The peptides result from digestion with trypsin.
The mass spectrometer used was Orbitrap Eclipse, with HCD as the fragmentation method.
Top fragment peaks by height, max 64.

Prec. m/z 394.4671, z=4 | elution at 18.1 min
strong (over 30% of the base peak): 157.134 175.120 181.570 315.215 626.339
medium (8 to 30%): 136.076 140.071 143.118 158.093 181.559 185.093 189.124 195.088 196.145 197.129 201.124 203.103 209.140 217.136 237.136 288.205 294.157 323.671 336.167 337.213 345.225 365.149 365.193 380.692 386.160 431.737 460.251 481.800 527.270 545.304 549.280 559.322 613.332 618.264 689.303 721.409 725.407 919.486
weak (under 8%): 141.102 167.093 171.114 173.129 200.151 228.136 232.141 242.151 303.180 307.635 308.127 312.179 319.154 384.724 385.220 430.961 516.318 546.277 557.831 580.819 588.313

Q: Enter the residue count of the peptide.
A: It contains 14 residues.

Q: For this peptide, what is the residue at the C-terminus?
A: R (arginine).

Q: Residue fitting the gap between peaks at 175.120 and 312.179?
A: The observed gap, 137.059, agrees with the residue mass of histidine (H), 137.059.

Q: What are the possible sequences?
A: AITEAK(+42.01)GHVVSQHR
Assignment confidence: confident, 99%

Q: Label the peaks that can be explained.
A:
143.118 → imm K(ac)
157.134 → a(2)
158.093 → y(1)-NH3
175.120 → y(1)
294.157 → int GHV
312.179 → y(2)
365.193 → int K(+42.01)GH
431.737 → y(7)²⁺
460.251 → y(8)²⁺
527.270 → y(4)
545.304 → y(9)²⁺
580.819 → y(10)²⁺
626.339 → y(5)
725.407 → y(6)
919.486 → y(8)